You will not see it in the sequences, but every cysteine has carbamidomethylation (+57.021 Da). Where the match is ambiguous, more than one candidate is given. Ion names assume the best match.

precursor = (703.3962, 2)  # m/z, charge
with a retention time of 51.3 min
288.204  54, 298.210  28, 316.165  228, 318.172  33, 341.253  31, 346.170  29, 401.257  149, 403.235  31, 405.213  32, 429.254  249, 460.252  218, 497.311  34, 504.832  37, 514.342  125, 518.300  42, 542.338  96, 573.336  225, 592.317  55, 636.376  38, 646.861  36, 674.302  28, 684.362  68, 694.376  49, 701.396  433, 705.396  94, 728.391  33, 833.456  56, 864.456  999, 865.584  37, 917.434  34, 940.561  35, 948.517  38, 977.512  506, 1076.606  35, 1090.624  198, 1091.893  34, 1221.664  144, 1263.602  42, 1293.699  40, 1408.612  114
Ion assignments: 288.204 -> y2 +IR | 403.235 -> y3 +D | 460.252 -> y4 +G | 573.336 -> y5 +I | 701.396 -> y6 +Q | 864.456 -> y7 +Y | 1090.624 -> y9 +LL | 1221.664 -> y10 +M | 646.861 -> y11++ +A | 316.165 -> b3 +IAM | 429.254 -> b4 +L | 542.338 -> b5 +L | 705.396 -> b6 +Y | 833.456 -> b7 +Q | 684.362 -> y6-NH3 | 401.257 -> a4 | 514.342 -> a5 | 405.213 -> internal LYQ | 518.300 -> internal LLYQ
Best candidate: IAMLLYQIGDIR (confidence 99%)
Modified residues: none
Molecular formula: C64H108N16O17S
Precursor error: -1.5 ppm
Intensity explained: 73%
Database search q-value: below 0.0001
Protein match: Phenylalanine--tRNA ligase alpha subunit (pheS, A5FLW1)
Precursor neutral mass: 1404.778 Da

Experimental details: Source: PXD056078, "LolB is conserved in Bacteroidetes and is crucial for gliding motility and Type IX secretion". Organism of origin: Flavobacterium johnsoniae. enzyme=trypsin. Measured on timsTOF Pro.